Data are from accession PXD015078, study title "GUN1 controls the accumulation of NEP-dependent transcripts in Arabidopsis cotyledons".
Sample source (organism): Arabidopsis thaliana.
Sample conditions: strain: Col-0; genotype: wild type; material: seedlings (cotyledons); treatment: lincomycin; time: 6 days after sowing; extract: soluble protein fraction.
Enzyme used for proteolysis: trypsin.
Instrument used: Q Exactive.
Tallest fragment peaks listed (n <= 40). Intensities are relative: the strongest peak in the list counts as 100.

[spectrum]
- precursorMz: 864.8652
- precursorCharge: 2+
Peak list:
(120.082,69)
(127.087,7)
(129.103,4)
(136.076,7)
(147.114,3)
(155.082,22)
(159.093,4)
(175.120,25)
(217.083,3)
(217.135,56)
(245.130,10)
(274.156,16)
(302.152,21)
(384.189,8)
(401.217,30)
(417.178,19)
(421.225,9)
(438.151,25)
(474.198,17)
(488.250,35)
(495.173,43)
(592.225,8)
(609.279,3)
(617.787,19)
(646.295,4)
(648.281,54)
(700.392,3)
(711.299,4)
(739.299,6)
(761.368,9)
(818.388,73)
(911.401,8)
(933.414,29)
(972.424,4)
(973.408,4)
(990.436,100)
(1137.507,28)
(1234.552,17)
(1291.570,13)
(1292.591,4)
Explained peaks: 175.120: y1 +R; 401.217: y3 +PE; 488.250: y4 +S; 648.281: y5 +C(+57.02); 761.368: y6 +I; 818.388: y7 +G; 933.414: y8 +D; 990.436: y9 +G; 1137.507: y10 +F; 1234.552: y11 +P; 617.787: y11++; 646.295: y12++ +G; 438.151: b3 +C(+39.99)FF; 495.173: b4 +G; 592.225: b5 +P; 739.299: b6 +F; 384.189: y3-NH3; 972.424: y9-H2O; 973.408: y9-NH3; 711.299: a6; 127.087: internal GP-CO; 155.082: internal GP; 217.135: internal PF-CO; 245.130: internal PF; 302.152: internal FGP; 417.178: internal PFGD; 474.198: internal PFGDG; 120.082: Imm-F
Top candidate: C(+39.99)FFGPFGDGIC(+57.02)SPER - likely